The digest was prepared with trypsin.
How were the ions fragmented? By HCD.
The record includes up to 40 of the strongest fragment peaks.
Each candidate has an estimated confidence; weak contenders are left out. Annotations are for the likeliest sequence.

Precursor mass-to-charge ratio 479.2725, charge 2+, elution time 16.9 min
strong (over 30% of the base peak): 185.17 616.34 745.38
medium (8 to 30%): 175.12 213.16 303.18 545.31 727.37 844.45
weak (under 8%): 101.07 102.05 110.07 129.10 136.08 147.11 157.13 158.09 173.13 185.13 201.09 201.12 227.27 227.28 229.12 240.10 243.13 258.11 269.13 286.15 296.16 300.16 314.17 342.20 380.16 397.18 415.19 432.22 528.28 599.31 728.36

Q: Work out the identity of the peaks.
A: 175.12: y1 +R; 303.18: y2 +Q; 432.22: y3 +E; 545.31: y4 +L; 616.34: y5 +A; 745.38: y6 +E; 844.45: y7 +V; 213.16: b2 +IV; 342.20: b3 +E; 158.09: y1-NH3; 286.15: y2-NH3; 415.19: y3-NH3; 528.28: y4-NH3; 599.31: y5-NH3; 727.37: y6-H2O; 728.36: y6-NH3; 185.17: a2; 157.13: internal AL-CO; 185.13: internal AL; 201.09: internal EA; 201.12: internal VE-CO; 229.12: internal VE; 240.10: internal EQ-H2O; 243.13: internal LE; 258.11: internal EQ; 296.16: internal EAL-H2O; 300.16: internal VEA; 314.17: internal EAL; 101.07: imm. Q; 102.05: imm. E

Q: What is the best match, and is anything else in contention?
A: IVEALEQR
Estimated probability: 99%

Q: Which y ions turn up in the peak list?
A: y1, y2, y3, y4, y5, y6 and y7.

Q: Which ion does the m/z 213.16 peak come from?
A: m/z: 213.16 | Ion: b2 | Description: the first 2 residues (IV), charge 1+

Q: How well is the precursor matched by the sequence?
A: Calculated m/z: 479.2718; error: +1.4 ppm.

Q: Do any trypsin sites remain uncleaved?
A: No missed sites.